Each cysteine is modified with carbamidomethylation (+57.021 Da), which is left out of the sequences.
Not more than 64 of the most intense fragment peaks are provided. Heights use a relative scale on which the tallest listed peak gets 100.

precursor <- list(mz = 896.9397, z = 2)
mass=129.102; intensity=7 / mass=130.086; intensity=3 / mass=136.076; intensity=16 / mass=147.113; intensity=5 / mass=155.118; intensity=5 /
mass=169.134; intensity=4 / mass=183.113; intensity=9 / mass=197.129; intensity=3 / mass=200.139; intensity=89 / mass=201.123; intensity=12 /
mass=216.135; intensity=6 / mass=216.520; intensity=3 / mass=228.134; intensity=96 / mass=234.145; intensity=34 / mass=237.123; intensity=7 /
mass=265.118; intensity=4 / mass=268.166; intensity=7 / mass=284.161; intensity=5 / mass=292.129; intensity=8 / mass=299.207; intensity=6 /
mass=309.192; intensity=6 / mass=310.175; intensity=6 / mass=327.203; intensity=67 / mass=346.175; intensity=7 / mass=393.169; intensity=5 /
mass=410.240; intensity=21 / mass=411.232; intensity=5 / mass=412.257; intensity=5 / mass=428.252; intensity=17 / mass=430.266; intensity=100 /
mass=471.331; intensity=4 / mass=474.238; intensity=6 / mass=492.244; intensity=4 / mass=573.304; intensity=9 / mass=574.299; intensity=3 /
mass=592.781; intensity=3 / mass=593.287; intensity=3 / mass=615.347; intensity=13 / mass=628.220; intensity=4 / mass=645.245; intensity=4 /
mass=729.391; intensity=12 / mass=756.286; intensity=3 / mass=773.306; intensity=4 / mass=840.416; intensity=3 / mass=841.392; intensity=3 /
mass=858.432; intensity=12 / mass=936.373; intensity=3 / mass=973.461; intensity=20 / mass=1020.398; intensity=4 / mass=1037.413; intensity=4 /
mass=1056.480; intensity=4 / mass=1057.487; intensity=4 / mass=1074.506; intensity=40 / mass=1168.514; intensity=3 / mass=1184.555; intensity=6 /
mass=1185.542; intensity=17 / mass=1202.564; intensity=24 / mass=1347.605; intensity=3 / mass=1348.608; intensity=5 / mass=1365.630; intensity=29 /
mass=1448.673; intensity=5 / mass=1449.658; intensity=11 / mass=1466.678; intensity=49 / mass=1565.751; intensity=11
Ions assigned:
y1: 147.113
y2: 234.145
y4: 430.266
y6: 615.347
y7: 729.391
y8: 858.432
y9: 973.461
y10: 1074.506
y11: 1202.564
y12: 1365.630
y13: 1466.678
y14: 1565.751
b2: 228.134
b3: 327.203
b4: 428.252
y1-H2O: 129.102
y1-NH3: 130.086
y2-H2O: 216.135
y4-H2O: 412.257
y8-H2O: 840.416
y10-NH3: 1057.487
y11-H2O: 1184.555
y11-NH3: 1185.542
y11-H2O^2: 592.781
y12-NH3: 1348.608
y13-H2O: 1448.673
y13-NH3: 1449.658
b3-H2O: 309.192
b3-NH3: 310.175
b4-H2O: 410.240
b5-H2O: 573.304
a2: 200.139
a3: 299.207
int PV-CO: 169.134
int VT-H2O: 183.113
int PV: 197.129
int VT: 201.123
int TY-CO: 237.123
int TY: 265.118
int PVS: 284.161
int YQ: 292.129
int VTYQ: 492.244
imm Y: 136.076
y11-H2O^2 M+1: 593.287
First choice: NLVTYQTDENGQPVSK (0.99)
Modified residues: none | Calculated monoisotopic mass: 1791.8639 Da | Error: +0.5 ppm | Intensity explained: 91% | Cleavages seen: 12 of 15 | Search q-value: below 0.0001 | Neutral mass: 1791.865 Da

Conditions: The digestion used trypsin. Recorded with HCD fragmentation (instrument: Q Exactive HF-X).